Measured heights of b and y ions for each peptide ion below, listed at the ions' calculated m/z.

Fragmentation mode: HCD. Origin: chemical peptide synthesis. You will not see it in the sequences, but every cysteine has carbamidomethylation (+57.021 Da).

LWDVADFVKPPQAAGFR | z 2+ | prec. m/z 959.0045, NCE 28
175.119 3 y1
300.171 6 b2
415.198 17 b3
486.275 6 y9²⁺
514.266 6 b4
700.330 6 b6
702.375 3 y13²⁺
746.394 6 y7
751.909 11 y14²⁺
809.423 9 y15²⁺
843.447 100 y8
847.398 11 b7
902.462 3 y16²⁺
946.467 9 b8
971.542 34 y9
1070.611 14 y10
1217.679 14 y11
1332.706 11 y12
1403.743 11 y13

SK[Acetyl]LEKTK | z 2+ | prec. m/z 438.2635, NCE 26
147.113 35 y1
248.160 12 y2
258.145 61 b2
371.229 18 b3
376.255 15 y3
394.747 30 y6²⁺
500.271 6 b4
505.298 25 y4
618.382 100 y5
628.366 2 b5
729.414 14 b6
788.488 2 y6

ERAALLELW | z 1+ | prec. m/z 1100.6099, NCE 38
205.097 44 y1
286.151 50 b2
318.181 21 y2
357.188 15 b3
428.225 15 b4
541.309 23 b5
654.393 29 b6
783.436 100 b7
896.520 27 b8
971.567 32 y8

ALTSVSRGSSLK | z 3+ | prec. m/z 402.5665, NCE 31
147.113 31 y1
185.128 18 b2
260.197 5 y2
286.176 1 b3
347.229 1 y3
367.711 5 y7²⁺
417.246 9 y8²⁺
460.762 29 y9²⁺
491.282 3 y5
511.285 100 y10²⁺
567.828 6 y11²⁺
647.383 2 y6
734.416 10 y7
833.484 7 y8
920.516 6 y9